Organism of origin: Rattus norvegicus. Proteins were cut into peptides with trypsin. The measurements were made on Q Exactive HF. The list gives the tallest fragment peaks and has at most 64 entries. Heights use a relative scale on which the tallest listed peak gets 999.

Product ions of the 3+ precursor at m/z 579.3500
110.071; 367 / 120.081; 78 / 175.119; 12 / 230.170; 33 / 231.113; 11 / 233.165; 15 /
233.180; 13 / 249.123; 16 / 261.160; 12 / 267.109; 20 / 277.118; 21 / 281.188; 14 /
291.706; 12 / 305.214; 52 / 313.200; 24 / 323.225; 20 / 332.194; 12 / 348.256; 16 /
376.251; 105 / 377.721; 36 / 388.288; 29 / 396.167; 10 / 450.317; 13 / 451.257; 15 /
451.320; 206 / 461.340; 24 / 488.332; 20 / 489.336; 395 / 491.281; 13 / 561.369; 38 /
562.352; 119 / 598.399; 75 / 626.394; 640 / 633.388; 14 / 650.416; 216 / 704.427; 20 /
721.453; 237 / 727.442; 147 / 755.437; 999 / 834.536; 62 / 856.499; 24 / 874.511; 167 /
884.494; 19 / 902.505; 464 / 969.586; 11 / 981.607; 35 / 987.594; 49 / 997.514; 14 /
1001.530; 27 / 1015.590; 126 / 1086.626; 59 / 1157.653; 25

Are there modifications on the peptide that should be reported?
Yes. Modification list: a TMTpro tag on the N-terminus and a TMTpro tag on K10.

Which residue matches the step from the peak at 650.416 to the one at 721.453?
Taking the difference yields 71.037, in agreement with alanine (A), residue mass 71.037.

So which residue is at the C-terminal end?
K (lysine).

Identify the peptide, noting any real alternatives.
[+304.2071]-AIHEFLAAQK[+304.2071] - confident, 99%

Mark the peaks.
110.071 is imm(H) | 120.081 is imm(F) | 233.165 is int. FL-28 | 249.123 is int. EF-28 | 261.160 is int. FL | 267.109 is int. HE | 277.118 is int. EF | 305.214 is intact tag | 348.256 is a1 | 376.251 is b1 | 451.320 is y1 | 461.340 is a2 | 489.336 is b2 | 561.369 is y2-18 | 562.352 is y2-17 | 598.399 is a3 | 626.394 is b3 | 633.388 is y3-17 | 650.416 is y3 | 704.427 is y4-17 | 721.453 is y4 | 727.442 is a4 | 755.437 is b4 | 834.536 is y5 | 874.511 is a5 | 884.494 is b5-18 | 902.505 is b5 | 981.607 is y6 | 987.594 is a6 | 1015.590 is b6 | 1086.626 is b7 | 1157.653 is b8

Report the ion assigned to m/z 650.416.
m/z 650.416: y3, the last 3 residues (AQK), charge 1+.

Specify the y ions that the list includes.
y1, y3, y4, y5 and y6.

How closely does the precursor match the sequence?
The expected m/z is 579.3499, making the error +0.2 ppm.

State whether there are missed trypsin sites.
There are none.